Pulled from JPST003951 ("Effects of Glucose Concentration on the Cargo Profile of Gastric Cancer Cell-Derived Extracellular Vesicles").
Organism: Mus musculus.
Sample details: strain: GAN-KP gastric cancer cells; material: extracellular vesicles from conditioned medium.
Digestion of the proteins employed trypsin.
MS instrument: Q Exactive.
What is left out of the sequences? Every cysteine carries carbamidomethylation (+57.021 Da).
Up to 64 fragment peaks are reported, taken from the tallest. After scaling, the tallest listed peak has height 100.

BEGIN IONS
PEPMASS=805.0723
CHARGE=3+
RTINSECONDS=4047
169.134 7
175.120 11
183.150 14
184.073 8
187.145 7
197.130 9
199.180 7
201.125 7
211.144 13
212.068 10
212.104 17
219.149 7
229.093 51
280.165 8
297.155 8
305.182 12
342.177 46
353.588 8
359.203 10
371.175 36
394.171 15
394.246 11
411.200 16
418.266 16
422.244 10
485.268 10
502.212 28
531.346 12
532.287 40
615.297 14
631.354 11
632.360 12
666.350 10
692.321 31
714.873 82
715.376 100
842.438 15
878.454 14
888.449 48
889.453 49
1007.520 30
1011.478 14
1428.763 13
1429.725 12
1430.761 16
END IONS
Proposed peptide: NNLCLPICPPNIESMEILGTK
Estimated confidence: 0.99
Chemical formula: C103H173N27O33S3
Precursor mass error: +4.1 ppm
Matched intensity: 55%
Bonds covered: 11 of 20
From protein: Lymphocyte antigen 6A-2/6E-1 (Ly6a, P05533)
Organism: Mus musculus
Peaks accounted for: y4-NH3^2+ (201.125), b2-NH3 (212.068), b2 (229.093), y3 (305.182), b3 (342.177), int CLP (371.175), y4 (418.266), int PPNI (422.244), b4 (502.212), y5 (531.346), b5 (615.297), y12^2+ (666.350), y13^2+ (714.873), y13^2+ isotope (715.376), y15-H2O^2+ (842.438), y8 (878.454), y9 (1007.520), y13 (1428.763)